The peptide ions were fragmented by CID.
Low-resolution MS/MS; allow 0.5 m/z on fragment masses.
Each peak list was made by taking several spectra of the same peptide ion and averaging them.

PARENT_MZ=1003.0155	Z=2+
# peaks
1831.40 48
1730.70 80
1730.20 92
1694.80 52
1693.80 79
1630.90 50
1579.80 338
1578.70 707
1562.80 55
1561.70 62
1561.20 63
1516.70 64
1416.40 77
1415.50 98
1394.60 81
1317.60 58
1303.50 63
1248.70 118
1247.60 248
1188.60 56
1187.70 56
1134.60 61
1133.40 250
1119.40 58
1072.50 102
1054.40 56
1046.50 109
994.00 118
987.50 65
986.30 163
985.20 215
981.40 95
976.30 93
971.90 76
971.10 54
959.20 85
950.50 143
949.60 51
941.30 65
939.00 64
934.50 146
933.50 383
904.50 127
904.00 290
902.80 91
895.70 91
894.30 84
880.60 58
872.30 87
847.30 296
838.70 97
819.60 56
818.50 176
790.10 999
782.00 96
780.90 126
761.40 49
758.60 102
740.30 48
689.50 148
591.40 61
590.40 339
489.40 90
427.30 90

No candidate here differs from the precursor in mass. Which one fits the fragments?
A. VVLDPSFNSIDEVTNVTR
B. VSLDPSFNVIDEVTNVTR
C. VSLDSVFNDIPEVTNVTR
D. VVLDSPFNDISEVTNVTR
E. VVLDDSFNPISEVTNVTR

A. b and y ions matched: 25 for A, 14 for B, 10 for C, 22 for D and 17 for E.

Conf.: 99%
Annotation:
489.40 → y4
590.40 → y5
689.50 → y6
818.50 → y7
933.50 → y8
1046.50 → y9
1133.40 → y10
1247.60 → y11
1394.60 → y12
1578.70 → y14
790.10 → y14^2+
1693.80 → y15
847.30 → y15^2+
904.00 → y16^2+
427.30 → b4
758.60 → b7
872.30 → b8
1072.50 → b10
1187.70 → b11
1415.50 → b13
1516.70 → b14
1630.90 → b15
1561.70 → y14-NH3
780.90 → y14-H2O^2+
740.30 → b7-H2O
941.30 → b9-H2O
1054.40 → b10-H2O
994.00 → parent-H2O^2+
591.40 → y5 iso1
819.60 → y7 iso1
934.50 → y8 iso1
1134.60 → y10 iso1
1248.70 → y11 iso1
1416.40 → b13 iso1
1562.80 → y14-NH3 iso1
1579.80 → y14 iso1
1694.80 → y15 iso1